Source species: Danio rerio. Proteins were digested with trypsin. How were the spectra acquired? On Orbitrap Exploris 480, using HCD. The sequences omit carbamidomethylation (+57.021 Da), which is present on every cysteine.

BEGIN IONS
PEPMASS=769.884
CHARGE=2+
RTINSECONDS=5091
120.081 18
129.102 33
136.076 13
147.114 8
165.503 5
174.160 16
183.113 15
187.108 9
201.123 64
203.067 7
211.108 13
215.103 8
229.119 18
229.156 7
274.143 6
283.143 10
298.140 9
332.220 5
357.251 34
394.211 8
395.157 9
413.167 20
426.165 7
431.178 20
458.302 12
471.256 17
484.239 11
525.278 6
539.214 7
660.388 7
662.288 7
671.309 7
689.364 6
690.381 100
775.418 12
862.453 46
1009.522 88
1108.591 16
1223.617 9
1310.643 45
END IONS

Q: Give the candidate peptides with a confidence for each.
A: EVSDVFSDTTTPIK
Conf.: 0.99

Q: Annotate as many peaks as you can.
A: F immonium 120.081 | y(1)-H2O 129.102 | y(1) 147.114 | internal VS 187.108 | a(2) 201.123 | internal SD 203.067 | b(2)-H2O 211.108 | internal DV 215.103 | b(2) 229.119 | b(3)-H2O 298.140 | y(3) 357.251 | b(4)-H2O 413.167 | b(4) 431.178 | y(4) 458.302 | y(6) 660.388 | y(7) 775.418 | y(8) 862.453 | y(9) 1009.522 | y(10) 1108.591 | y(11) 1223.617 | y(12) 1310.643